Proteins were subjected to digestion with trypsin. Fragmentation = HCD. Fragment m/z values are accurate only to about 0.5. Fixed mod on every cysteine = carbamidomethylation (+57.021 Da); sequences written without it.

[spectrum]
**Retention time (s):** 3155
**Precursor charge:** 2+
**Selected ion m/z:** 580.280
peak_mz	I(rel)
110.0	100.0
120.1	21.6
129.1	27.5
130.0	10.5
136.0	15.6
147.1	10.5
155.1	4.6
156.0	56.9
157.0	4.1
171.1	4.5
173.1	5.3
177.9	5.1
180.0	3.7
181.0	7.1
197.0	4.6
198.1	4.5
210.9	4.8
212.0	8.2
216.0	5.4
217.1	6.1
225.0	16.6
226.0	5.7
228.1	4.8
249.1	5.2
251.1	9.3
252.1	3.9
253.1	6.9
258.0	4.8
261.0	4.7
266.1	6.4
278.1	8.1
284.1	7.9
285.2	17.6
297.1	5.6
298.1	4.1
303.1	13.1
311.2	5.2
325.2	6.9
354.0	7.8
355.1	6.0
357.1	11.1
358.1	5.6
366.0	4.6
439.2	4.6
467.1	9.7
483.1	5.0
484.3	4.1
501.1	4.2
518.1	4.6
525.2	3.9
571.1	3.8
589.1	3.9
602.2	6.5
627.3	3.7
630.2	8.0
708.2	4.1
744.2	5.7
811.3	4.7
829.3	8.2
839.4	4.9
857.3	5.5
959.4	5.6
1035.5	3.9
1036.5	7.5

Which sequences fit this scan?
HSELYNLFH
Confidence in the match: almost certain

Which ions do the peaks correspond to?
120.1 imm(F), 136.0 imm(Y), 156.0 y1, 197.0 a2, 225.0 b2, 285.2 y2-18, 303.1 y2, 354.0 b3, 467.1 b4, 602.2 a5, 630.2 b5, 744.2 b6, 829.3 a7, 839.4 b7-18, 857.3 b7

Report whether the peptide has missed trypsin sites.
Zero.